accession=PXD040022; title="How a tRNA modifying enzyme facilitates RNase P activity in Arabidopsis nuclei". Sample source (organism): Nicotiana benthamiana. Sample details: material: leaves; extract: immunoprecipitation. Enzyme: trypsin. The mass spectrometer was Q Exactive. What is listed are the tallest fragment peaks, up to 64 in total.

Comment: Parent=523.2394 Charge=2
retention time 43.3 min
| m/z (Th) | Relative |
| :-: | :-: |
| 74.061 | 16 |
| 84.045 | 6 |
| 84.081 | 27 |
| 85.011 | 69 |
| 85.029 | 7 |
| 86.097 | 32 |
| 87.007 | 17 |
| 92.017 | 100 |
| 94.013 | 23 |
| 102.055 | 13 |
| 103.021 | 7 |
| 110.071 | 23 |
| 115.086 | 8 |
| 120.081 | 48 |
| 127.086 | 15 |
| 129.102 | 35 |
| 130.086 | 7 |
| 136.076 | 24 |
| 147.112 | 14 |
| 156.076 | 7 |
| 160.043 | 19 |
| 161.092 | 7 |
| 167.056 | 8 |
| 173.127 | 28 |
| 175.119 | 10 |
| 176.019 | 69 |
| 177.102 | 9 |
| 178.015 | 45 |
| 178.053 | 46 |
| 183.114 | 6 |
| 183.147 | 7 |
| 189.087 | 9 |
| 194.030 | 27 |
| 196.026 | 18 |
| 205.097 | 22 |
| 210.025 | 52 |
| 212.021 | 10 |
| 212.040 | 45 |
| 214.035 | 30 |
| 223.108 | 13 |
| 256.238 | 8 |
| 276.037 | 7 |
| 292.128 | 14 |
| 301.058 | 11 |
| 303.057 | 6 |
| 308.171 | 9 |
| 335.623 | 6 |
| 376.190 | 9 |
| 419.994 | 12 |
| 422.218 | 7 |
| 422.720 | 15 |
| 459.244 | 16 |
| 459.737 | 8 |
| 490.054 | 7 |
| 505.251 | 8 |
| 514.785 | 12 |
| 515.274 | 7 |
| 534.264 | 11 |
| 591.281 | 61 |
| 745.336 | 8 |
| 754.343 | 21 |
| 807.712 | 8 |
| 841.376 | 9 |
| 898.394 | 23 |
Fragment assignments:
175.119 y1 +R
376.190 y4 +GSG
534.264 y6 +GT
591.281 y7 +G
754.343 y8 +Y
841.376 y9 +S
898.394 y10 +G
205.097 b2 +FG
292.128 b3 +S
177.102 a2
74.061 imm T
120.081 imm F
136.076 imm Y
Top candidate: FGSYGGTGSGR [almost certain]
PTMs: none
Molecular formula: C44H64N14O16
Monoisotopic mass: 1044.4625 Da
Precursor mass error: +1.7 ppm
Stretches of unproven order: G6-T7, G8-G10